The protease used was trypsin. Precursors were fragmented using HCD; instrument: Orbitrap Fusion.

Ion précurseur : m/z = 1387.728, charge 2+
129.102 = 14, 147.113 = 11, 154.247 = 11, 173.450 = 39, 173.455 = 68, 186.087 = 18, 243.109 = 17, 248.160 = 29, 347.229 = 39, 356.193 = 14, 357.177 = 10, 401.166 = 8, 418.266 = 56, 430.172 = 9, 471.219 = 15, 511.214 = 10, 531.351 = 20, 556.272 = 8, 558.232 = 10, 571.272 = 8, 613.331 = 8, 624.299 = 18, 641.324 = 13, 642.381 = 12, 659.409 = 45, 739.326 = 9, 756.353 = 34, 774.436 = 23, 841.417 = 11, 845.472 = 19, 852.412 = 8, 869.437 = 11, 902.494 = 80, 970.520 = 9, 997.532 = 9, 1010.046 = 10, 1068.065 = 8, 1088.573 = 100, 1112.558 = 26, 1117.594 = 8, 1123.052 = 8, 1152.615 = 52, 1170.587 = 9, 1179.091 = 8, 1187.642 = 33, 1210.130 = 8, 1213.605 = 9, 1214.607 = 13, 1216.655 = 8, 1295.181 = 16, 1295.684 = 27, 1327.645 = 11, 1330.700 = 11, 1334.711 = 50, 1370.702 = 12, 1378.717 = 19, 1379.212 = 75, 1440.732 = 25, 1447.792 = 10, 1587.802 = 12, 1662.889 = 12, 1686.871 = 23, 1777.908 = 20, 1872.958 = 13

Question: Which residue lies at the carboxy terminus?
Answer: Lysine [K].

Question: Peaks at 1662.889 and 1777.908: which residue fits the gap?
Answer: Gap: 115.019 | Match: aspartate (D) | Residue mass: 115.027

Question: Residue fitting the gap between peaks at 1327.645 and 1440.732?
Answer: Observed 113.087, residue mass 113.084, matched to leucine or isoleucine (L/I).

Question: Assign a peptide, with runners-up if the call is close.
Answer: NAGLDGLDLKDTNIFVWGADQLAVTK
Confidence: confident

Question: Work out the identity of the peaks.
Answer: 147.11 y1, 248.16 y2, 347.23 y3, 418.27 y4, 531.35 y5, 659.41 y6, 774.44 y7, 845.47 y8, 902.49 y9, 1088.57 y10, 1187.64 y11, 1334.71 y12, 1447.79 y13, 1662.89 y15, 1777.91 y16, 1010.05 y18++, 1152.62 y21++, 1210.13 y22++, 1295.18 y24++, 1330.70 y25++, 186.09 b2, 243.11 b3, 356.19 b4, 471.22 b5, 641.32 b7, 756.35 b8, 869.44 b9, 997.53 b10, 1112.56 b11, 1213.61 b12, 1327.65 b13, 1440.73 b14, 1587.80 b15, 1686.87 b16, 1872.96 b17, 1179.09 b22++, 1214.61 b23++, 129.10 y1-H2O, 642.38 y6-NH3, 511.21 b6-NH3, 624.30 b7-NH3, 739.33 b8-NH3, 852.41 b9-NH3, 1170.59 b22-NH3++, 613.33 a7, 1378.72 precursor-H2O++, 1379.21 precursor-NH3++, 357.18 int DQL, 401.17 int DGLD, 430.17 int WGAD, 1295.68 y24++ M+1

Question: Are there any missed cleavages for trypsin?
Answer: Number missed: 1, directly after K10.

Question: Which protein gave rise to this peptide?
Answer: Large ribosomal subunit protein uL10 (rplJ, A0AA86AJS8, Sulfurospirillum multivorans), residues 64 to 89.

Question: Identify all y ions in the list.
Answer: y1, y2, y3, y4, y5, y6, y7, y8, y9, y10, y11, y12, y13, y15, y16, y18, y21, y22, y24 and y25.

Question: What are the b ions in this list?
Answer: b2, b3, b4, b5, b7, b8, b9, b10, b11, b12, b13, b14, b15, b16, b17, b22 and b23.